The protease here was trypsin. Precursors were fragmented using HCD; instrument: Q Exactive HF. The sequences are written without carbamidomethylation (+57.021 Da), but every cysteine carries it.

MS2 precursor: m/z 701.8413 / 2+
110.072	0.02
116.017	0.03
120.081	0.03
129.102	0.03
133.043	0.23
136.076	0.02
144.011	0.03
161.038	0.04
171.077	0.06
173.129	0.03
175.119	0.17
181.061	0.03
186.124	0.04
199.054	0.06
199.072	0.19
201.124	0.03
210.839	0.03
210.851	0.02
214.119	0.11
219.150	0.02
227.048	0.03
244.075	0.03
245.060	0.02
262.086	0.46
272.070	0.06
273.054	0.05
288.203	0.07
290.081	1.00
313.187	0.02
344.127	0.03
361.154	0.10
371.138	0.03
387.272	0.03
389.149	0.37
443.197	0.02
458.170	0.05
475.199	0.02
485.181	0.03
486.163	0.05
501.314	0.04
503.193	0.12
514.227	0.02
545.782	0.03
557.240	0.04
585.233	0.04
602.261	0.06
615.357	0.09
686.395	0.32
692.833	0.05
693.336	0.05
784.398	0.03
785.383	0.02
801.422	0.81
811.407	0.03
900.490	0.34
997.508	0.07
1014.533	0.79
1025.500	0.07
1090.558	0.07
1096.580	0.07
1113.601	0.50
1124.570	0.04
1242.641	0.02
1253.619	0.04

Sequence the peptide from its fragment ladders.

For precursor m/z 701.8413 and charge 2+: neutral mass 1401.668 Da.

y series, C-terminal residue first, counted from water plus a proton (19.018):
y1 175.119: +156.101 = R
y2 288.203: +113.084 = L/I
y3 387.272: +99.069 = V
y4 501.314: +114.042 = N
y5 615.357: +114.043 = N
y6 686.395: +71.038 = A
y7 801.422: +115.027 = D
y8 900.490: +99.068 = V
y9 1014.533: +114.043 = N
y10 1113.601: +99.068 = V
y11 1242.641: +129.040 = E
Gap between the last y ion and the whole peptide (MH+): 160.03 = C(+57.02)

In the b series, reading runs from the N-terminus and begins at a proton (1.007):
b2 290.081: +289.074 = maybe C(+57.02) + E; order not shown
b3 389.149: +99.068 = V
b4 503.193: +114.044 = N
b5 602.261: +99.068 = V

Answer: the peptide is CEVNVDANNVIR, with calculated mass 1401.667 Da. Caveat: nothing in these steps tells L from I.

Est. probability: 99%
Peak labels:
| m/z | ion |
|---|---|
| 175.119 | y1 |
| 288.203 | y2 |
| 387.272 | y3 |
| 501.314 | y4 |
| 615.357 | y5 |
| 686.395 | y6 |
| 801.422 | y7 |
| 900.490 | y8 |
| 1014.533 | y9 |
| 1113.601 | y10 |
| 1242.641 | y11 |
| 290.081 | b2 |
| 389.149 | b3 |
| 503.193 | b4 |
| 602.261 | b5 |
| 784.398 | y7-NH3 |
| 997.508 | y9-NH3 |
| 1096.580 | y10-NH3 |
| 272.070 | b2-H2O |
| 371.138 | b3-H2O |
| 485.181 | b4-H2O |
| 486.163 | b4-NH3 |
| 585.233 | b5-NH3 |
| 133.043 | a1 |
| 262.086 | a2 |
| 361.154 | a3 |
| 475.199 | a4 |
| 692.833 | precursor-H2O++ |
| 186.124 | int. VN-CO |
| 214.119 | int. VN |
| 313.187 | int. VNV |
| 693.336 | precursor-H2O++ M+1 |